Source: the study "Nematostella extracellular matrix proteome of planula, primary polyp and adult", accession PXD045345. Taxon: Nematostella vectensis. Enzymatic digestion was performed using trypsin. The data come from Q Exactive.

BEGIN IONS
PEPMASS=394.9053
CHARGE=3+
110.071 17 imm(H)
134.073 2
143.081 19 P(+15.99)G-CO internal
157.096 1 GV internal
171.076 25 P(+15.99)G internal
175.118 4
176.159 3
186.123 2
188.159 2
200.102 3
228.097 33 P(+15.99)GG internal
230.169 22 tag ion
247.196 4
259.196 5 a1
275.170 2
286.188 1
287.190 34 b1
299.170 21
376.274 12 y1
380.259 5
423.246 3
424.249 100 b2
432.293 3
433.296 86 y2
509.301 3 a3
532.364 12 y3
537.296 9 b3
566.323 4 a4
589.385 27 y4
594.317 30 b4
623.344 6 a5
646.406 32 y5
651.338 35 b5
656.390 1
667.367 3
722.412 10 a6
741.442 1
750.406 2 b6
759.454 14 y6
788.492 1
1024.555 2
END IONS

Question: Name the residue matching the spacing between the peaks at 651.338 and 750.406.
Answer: Delta = 99.068; match: valine (V) (residue mass 99.068).

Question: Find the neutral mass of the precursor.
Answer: 1181.694 Da, calculated as (m/z − 1.00728) × 3.

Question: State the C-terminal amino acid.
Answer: K = lysine.

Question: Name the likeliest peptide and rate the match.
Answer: (+229.16)-GHP(+15.99)GGVGK(+229.16) (fairly high, 90%)

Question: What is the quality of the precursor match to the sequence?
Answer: The theoretical value, m/z 394.9047, yields a relative error of +1.5 ppm.

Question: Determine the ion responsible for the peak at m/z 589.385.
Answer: m/z 589.385: y4, the last 4 residues (GVGK), charge 1+.

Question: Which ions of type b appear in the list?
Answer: b1, b2, b3, b4, b5 and b6.